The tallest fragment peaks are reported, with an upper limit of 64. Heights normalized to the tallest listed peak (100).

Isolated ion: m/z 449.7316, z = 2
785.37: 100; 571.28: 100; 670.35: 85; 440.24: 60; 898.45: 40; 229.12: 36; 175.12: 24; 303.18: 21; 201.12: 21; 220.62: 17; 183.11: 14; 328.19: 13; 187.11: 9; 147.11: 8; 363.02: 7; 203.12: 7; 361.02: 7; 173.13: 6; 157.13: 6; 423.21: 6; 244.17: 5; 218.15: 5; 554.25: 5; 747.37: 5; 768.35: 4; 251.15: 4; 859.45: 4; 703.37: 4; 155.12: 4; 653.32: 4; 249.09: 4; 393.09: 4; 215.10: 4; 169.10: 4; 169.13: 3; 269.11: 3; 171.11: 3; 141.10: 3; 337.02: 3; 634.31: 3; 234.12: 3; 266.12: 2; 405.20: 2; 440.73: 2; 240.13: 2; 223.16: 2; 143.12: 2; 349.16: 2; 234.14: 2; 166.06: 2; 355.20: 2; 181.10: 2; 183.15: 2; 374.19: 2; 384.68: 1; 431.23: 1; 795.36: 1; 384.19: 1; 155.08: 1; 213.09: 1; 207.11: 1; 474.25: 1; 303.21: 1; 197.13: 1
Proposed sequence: LDVMHQR 99%
Formula: C37H63N13O11S | Matched intensity: 77% | Bond coverage: 6 of 6 | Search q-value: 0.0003 | Species: Caenorhabditis elegans
Peak assignments:
- y1+, 175.12
- internal DV-CO, 187.11
- a2+, 201.12
- internal DV, 215.10
- b2+, 229.12
- internal HQ, 266.12
- internal MH, 269.11
- y2+, 303.18
- b3+, 328.19
- y6-H2O++, 384.19
- y6-NH3++, 384.68
- y3-NH3+, 423.21
- y3+, 440.24
- p-H2O++, 440.73
- y4-NH3+, 554.25
- y4+, 571.28
- y5-NH3+, 653.32
- y5+, 670.35
- y6-NH3+, 768.35
- y6+, 785.37
- p+, 898.45

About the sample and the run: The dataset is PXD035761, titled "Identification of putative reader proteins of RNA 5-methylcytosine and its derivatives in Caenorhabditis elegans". The sample comes from Caenorhabditis elegans. Proteolysis: trypsin. MS/MS acquired on Q Exactive. The peak lists were processed by MaxQuant, which moves fragments of known charge to their 1+ m/z.